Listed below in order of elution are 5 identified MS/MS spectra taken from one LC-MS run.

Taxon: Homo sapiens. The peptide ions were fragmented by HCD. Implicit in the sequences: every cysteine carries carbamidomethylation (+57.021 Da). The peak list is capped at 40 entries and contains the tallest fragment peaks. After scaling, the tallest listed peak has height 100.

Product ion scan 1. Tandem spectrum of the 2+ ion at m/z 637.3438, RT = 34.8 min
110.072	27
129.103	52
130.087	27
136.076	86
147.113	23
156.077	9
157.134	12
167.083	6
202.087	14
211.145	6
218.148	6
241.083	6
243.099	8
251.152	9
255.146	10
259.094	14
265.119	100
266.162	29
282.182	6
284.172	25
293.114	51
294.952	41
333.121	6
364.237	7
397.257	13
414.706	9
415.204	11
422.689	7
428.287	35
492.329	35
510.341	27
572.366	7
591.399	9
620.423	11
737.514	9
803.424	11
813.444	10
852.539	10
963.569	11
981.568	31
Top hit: YEEDVKLLHK
Certainty: high
Precursor mass error: +1.3 ppm | Share of listed intensity explained: 71% | Source protein: Phakinin (BFSP2, Q13515) | Observed mass: 1272.673 Da
Interpreted peaks:
imm(H) 110.072
y1-H2O 129.103
y1-NH3 130.087
imm(Y) 136.076
y1 147.113
internal EE-H2O 241.083
internal LH 251.152
internal EE 259.094
a2 265.119
y2-H2O 266.162
y2 284.172
b2 293.114
internal LLH 364.237
y3 397.257
y4-H2O 492.329
y4 510.341
y7 852.539
y8-H2O 963.569
y8 981.568

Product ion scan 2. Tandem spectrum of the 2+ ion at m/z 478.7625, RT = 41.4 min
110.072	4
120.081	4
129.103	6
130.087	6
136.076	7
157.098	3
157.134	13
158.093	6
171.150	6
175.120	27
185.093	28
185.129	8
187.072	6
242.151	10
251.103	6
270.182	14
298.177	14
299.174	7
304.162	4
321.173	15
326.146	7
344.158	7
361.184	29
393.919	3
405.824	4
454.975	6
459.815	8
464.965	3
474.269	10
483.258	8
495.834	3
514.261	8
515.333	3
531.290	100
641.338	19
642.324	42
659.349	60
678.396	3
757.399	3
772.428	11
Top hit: (ac)-AALQGLGER
Certainty: high
Precursor mass error: +1.8 ppm | Share of listed intensity explained: 85% | Source protein: Filensin (BFSP1, Q12934) | Observed mass: 955.510 Da
Interpreted peaks:
a2 157.098
internal AL-CO 157.134
y1-NH3 158.093
y1 175.120
b2 185.093
internal AL 185.129
internal GE 187.072
internal LQ 242.151
a3 270.182
b3 298.177
internal LQG 299.174
y2 304.162
y6-H2O++ 321.173
y3-NH3 344.158
y3 361.184
y4 474.269
b5 483.258
y5-NH3 514.261
y5 531.290
y6-H2O 641.338
y6-NH3 642.324
y6 659.349
y7 772.428

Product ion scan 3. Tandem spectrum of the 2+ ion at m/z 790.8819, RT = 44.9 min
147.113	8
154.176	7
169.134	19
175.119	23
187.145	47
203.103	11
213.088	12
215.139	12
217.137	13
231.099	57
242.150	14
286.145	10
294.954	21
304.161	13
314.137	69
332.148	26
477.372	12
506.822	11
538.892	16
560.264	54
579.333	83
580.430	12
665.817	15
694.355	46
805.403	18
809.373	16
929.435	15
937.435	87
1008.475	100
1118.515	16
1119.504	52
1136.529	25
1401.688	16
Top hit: TETIQAGADDFKER
Certainty: high
Precursor mass error: +0.9 ppm | Share of listed intensity explained: 80% | Source protein: Phakinin (BFSP2, Q13515) | Observed mass: 1579.749 Da
Interpreted peaks:
y1 175.119
internal TI-CO 187.145
a2 203.103
b2-H2O 213.088
internal TI 215.139
b2 231.099
internal IQ 242.150
y2 304.161
b3-H2O 314.137
b3 332.148
y10-NH3++ 560.264
y4 579.333
y5 694.355
y6 809.373
y8 937.435
y9 1008.475
y10-H2O 1118.515
y10-NH3 1119.504
y10 1136.529

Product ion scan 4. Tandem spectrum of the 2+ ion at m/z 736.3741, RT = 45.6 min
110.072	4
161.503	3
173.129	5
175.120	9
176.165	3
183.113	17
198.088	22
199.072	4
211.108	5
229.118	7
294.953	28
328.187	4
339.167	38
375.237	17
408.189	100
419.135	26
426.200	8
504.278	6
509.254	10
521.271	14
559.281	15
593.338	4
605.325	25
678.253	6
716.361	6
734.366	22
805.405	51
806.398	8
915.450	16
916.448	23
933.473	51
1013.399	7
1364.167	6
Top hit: (pyro)-QVQSLQAETESLR
Certainty: high
Precursor mass error: +1.5 ppm | Share of listed intensity explained: 72% | Source protein: Phakinin (BFSP2, Q13515) | Observed mass: 1470.734 Da
Interpreted peaks:
y1 175.120
a2 183.113
b2 211.108
b3 339.167
y3 375.237
b4-H2O 408.189
b4 426.200
y4 504.278
b5-H2O 521.271
y5 605.325
y6-H2O 716.361
y6 734.366
y7 805.405
y8-H2O 915.450
y8-NH3 916.448
y8 933.473

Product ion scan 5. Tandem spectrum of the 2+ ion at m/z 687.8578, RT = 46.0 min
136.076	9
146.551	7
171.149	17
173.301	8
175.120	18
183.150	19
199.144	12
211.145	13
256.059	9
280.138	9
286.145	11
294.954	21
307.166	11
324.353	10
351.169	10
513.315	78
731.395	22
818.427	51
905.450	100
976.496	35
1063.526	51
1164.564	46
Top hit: LPTSASSSMPLQR
Certainty: high
Precursor mass error: +2.7 ppm | Share of listed intensity explained: 76% | Source protein: Phakinin (BFSP2, Q13515) | Observed mass: 1373.701 Da
Interpreted peaks:
y1 175.120
a2 183.150
b2 211.145
y4 513.315
y6 731.395
y7 818.427
y8 905.450
y9 976.496
y10 1063.526
y11 1164.564